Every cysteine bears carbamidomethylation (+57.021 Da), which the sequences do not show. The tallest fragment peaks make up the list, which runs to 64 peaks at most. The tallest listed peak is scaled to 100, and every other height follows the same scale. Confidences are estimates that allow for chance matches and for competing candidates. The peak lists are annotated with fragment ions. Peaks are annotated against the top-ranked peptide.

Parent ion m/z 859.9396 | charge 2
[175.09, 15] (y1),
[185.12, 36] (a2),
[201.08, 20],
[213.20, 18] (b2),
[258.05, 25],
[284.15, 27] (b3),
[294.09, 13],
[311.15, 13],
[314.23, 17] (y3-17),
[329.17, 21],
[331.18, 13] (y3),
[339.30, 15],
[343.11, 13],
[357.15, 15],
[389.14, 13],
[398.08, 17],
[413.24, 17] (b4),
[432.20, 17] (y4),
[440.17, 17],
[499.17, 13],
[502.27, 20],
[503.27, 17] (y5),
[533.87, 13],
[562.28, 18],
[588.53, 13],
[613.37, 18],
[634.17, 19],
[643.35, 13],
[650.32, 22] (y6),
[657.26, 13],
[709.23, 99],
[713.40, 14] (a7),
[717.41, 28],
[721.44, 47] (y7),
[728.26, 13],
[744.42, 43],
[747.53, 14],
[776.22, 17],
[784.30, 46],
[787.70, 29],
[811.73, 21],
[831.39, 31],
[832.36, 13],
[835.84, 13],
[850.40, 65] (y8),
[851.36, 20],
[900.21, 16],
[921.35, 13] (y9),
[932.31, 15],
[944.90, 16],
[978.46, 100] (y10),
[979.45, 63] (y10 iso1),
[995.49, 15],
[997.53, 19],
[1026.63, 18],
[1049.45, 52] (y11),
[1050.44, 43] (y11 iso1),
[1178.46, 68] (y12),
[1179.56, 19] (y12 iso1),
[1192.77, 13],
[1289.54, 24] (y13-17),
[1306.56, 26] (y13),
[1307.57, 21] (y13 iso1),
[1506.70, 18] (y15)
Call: VLAEQEAGAEAFATGVR (0.99)
Mods: none
Precursor mass error: +0.7 ppm
Bond coverage: 14 of 16
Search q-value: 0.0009
Protein match: Phosphonate ABC transporter, periplasmic phosphonate-binding protein (Tery_4993, Q10V17)
Protein positions: 106-122
Organism: Trichodesmium erythraeum
Observed mass: 1717.865 Da
Stretches of unproven order: V1-L2, G15-V16

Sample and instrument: This sample is of Trichodesmium erythraeum IMS101 origin. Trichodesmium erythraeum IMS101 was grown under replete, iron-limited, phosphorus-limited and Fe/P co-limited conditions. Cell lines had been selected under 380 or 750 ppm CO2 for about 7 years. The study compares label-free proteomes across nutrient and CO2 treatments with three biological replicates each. The sample: strain: IMS101. The peptides come from proteins digested with trypsin. The peptides were measured on Orbitrap Fusion. Fragment masses are of low resolution, good to about 0.5 m/z.